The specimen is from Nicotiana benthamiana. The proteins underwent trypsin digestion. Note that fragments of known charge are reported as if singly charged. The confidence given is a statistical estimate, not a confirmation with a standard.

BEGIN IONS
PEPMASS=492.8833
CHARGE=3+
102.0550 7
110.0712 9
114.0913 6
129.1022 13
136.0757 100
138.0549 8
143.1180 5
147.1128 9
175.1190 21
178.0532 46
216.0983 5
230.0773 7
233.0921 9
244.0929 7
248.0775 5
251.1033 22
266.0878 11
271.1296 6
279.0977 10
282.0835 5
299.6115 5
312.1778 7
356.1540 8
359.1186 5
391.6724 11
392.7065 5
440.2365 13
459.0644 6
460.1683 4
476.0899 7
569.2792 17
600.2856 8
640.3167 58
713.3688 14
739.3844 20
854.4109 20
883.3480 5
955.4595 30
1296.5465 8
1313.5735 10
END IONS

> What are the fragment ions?
102.0550 imm(E), 110.0712 imm(H), 136.0757 imm(Y), 175.1190 y1, 216.0983 internal NE-CO, 230.0773 internal DN, 244.0929 internal NE, 251.1033 a2, 279.0977 b2, 312.1778 y2, 359.1186 internal DNE, 440.2365 y3, 460.1683 internal DNET, 569.2792 y4, 640.3167 y5, 739.3844 y6, 854.4109 y7, 955.4595 y8, 1296.5465 y11-NH3, 1313.5735 y11

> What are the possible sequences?
1. YDNETDVAEQHR: confident, 99%

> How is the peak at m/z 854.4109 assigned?
The ion y7 accounts for m/z 854.4109: the last 7 residues (DVAEQHR), charge 1+.

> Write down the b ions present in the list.
b2.

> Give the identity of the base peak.
Identity of m/z 136.0757: imm(Y) - the immonium ion of tyrosine.

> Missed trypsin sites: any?
Zero.